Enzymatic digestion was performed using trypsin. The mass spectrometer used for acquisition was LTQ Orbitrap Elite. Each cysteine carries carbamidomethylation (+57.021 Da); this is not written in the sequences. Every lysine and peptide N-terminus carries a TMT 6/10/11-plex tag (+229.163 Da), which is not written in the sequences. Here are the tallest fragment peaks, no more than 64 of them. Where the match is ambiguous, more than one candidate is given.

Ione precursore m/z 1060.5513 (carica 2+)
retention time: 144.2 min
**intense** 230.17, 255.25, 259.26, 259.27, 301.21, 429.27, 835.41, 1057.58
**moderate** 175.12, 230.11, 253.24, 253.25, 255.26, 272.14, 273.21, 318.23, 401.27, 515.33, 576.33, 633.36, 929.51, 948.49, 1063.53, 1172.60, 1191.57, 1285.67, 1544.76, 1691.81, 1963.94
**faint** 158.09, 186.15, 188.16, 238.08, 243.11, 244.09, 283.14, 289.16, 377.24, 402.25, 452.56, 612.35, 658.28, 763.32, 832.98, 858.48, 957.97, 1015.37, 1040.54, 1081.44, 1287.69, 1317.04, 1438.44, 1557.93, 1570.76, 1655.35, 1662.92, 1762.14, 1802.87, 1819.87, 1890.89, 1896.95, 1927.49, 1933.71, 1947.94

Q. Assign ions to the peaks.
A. 175.12 [y1 +R]; 289.16 [y2 +N]; 402.25 [y3 +L]; 515.33 [y4 +L]; 858.48 [y7 +TQN]; 929.51 [y8 +A]; 1057.58 [y9 +Q]; 1172.60 [y10 +D]; 1544.76 [y14]; 301.21 [b1 +A]; 429.27 [b2 +Q]; 576.33 [b3 +F]; 633.36 [b4 +G]; 835.41 [b6 +SD]; 948.49 [b7 +L]; 1063.53 [b8 +D]; 1191.57 [b9 +Q]; 158.09 [y1-NH3]; 272.14 [y2-NH3]; 612.35 [y5-NH3]; 1040.54 [y9-NH3]; 1802.87 [y16-NH3]; 273.21 [a1]; 401.27 [a2]; 230.11 [internal TQ]; 243.11 [internal QN]; 244.09 [internal DQ]; 230.17 [intact tag]

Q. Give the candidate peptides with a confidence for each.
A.
#1 AQFGSDLDQATQNLLNR (confidence 0.99)

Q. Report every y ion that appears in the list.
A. y1, y2, y3, y4, y7, y8, y9, y10 and y14.

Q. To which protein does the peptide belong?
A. ATP synthase subunit alpha (MGAL_10B056553, A0A8B6CRC1), residues 445 to 461.

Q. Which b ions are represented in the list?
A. b1, b2, b3, b4, b6, b7, b8 and b9.

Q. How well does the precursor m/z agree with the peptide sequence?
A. Compared with the calculated m/z (1060.5503), the error amounts to +0.9 ppm.